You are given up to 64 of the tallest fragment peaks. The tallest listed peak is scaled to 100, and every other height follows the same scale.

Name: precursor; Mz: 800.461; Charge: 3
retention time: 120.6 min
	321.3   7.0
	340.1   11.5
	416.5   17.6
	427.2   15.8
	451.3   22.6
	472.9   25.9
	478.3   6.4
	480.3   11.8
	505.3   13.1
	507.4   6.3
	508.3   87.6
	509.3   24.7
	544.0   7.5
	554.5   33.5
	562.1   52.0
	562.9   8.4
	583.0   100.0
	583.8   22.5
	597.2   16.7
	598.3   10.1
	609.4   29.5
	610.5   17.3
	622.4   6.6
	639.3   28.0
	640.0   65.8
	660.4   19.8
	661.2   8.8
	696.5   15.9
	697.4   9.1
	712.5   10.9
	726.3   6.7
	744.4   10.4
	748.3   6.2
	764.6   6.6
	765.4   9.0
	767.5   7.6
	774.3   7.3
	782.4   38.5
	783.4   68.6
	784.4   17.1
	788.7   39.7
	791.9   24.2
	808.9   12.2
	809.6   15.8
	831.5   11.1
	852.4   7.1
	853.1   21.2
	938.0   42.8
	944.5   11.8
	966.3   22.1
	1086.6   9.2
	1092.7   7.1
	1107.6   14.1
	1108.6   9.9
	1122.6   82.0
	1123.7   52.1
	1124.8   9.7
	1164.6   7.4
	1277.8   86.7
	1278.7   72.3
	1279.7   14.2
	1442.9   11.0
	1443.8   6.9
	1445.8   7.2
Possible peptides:
* (+304.21)-SLPSAALYGIPEISSTGK(+304.21)	99%
Molecular formula: C96[13C]14H181N21[15N]4O33; Calculated mass: 2398.3605 Da; Intensity explained: 63%; Bond coverage: 11 of 17; Protein's organism: Homo sapiens; Observed mass: 2398.361 Da
Fragment matches: 583.0 b9^2; 508.3 y2; 1277.8 b10; 1122.6 y8; 1278.7 b10 13C; 783.4 y5; 1123.7 y8 13C; 562.1 y8^2; 554.5 b8^2; 609.4 y3; 639.3 b10^2; 472.9 b7^2; 509.3 y2 13C; 451.3 y1; 966.3 b17-18^2; 416.5 b6^2; 784.4 y5 13C; 696.5 y4; 1107.6 b8; 505.3 b2; 808.9 b13^2; 944.5 b7; 831.5 b6; 1108.6 b8 13C; 697.4 y4 13C; 765.4 y5-18; 1164.6 b9; 852.4 b14^2

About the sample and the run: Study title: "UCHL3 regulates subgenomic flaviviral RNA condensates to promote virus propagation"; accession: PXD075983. Sample origin: Homo sapiens. Conditions of this sample: strain: HEK293; material: streptavidin pulldown of cell lysate; extract: biotinylated proteins (BASU proximity labelling, streptavidin enrichment); mixed conditions: ZIKV sfRNA-BoxB or control RNA motif, Zika virus or mock infection. Protease: trypsin. Spectra from Q Exactive HF, fragmentation method CID. MS2 resolution: low (0.5 m/z tolerance).